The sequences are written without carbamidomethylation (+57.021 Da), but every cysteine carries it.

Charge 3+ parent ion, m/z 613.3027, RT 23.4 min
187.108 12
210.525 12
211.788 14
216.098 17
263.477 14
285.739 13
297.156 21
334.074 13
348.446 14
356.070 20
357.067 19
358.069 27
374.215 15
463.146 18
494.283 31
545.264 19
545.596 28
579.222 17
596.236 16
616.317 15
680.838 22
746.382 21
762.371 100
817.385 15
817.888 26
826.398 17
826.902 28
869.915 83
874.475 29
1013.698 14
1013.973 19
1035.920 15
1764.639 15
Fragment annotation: 374.215 [y3 +AQR] | 746.382 [y6 +EKD] | 874.475 [y7 +K] | 494.283 [y8++ +I] | 616.317 [y10++ +ED] | 680.838 [y11++ +E] | 762.371 [y12++ +Y] | 826.398 [y13++ +Q] | 869.915 [y14++ +S] | 187.108 [b2 +VS] | 817.888 [y13-NH3++] | 297.156 [b3-H2O] | 216.098 [int(SQ)] | 826.902 [y13++ 13C]
Assignment: VSQYEEDIKEKDAQR
Certainty: 99%
Modifications: none
Calculated mass: 1836.8854 Da
Matched intensity: 58%
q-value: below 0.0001
Protein's organism: Chaetomium thermophilum
Neutral mass: 1836.886 Da
Order not fixed by the main ion series: E6-D7, E10-D12, A13-R15

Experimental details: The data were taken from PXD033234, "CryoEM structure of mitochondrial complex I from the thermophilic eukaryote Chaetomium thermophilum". The sample comes from Thermochaetoides thermophila. The sample: material: purified mitochondrial complex I. Proteins were cut into peptides with trypsin. Fragmentation: HCD; instrument: Orbitrap Fusion Lumos.